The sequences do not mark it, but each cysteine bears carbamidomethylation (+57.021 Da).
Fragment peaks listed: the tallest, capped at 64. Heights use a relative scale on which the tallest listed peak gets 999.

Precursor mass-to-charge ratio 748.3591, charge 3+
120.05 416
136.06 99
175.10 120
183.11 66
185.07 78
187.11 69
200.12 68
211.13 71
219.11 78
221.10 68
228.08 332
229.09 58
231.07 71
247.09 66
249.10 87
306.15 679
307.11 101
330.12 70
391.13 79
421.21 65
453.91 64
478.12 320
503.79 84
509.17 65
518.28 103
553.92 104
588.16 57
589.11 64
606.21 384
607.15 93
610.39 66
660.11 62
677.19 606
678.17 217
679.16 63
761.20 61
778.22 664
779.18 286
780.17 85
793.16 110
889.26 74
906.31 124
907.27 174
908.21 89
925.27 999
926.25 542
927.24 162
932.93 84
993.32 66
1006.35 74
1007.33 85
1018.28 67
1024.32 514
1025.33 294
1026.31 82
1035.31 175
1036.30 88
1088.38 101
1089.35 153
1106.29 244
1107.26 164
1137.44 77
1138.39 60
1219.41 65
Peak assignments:
immonium F 120.05
immonium Y 136.06
y1 175.10
a2 200.12
b2 228.08
y2 306.15
b3 391.13
y3 421.21
y4 478.12
b9(2+) 518.28
b10(2+) 553.92
y5-H2O 588.16
y5-NH3 589.11
y5 606.21
y5+i 607.15
b11(2+) 610.39
y6 677.19
y6+i 678.17
y7-NH3 761.20
y7 778.22
y7+i 779.18
b7 793.16
b8-NH3 889.26
b8 906.31
y8-H2O 907.27
y8-H2O+i 908.21
y8 925.27
y8+i 926.25
y9-H2O 1006.35
y9-NH3 or a9 1007.33
b9-NH3 1018.28
y9 1024.32
y9+i 1025.33
b9 1035.31
b9+i 1036.30
b10-H2O 1088.38
b10-NH3 1089.35
b10 1106.29
b10+i 1107.26
y10 1137.44
y10+i 1138.39
b11 1219.41
Rank 1: LNYTEDGLEAIVFTAQGDMR (prob. 99%)
Mods: none
Share of listed intensity explained: 84%
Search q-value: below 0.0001
Protein match: Replication factor C subunit 2 (RfC4, P53034)
Protein positions: 191-210
Species: Drosophila melanogaster
Stretches of unproven order: L1-N2, T4-G7

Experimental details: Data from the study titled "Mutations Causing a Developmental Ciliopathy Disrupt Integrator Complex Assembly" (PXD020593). The study covers Drosophila melanogaster and Homo sapiens. Sample conditions: strain: S2. Peptides were generated by digestion with trypsin. Acquisition was done on Orbitrap Fusion. The fragment scans are low resolution (about ±0.5 m/z).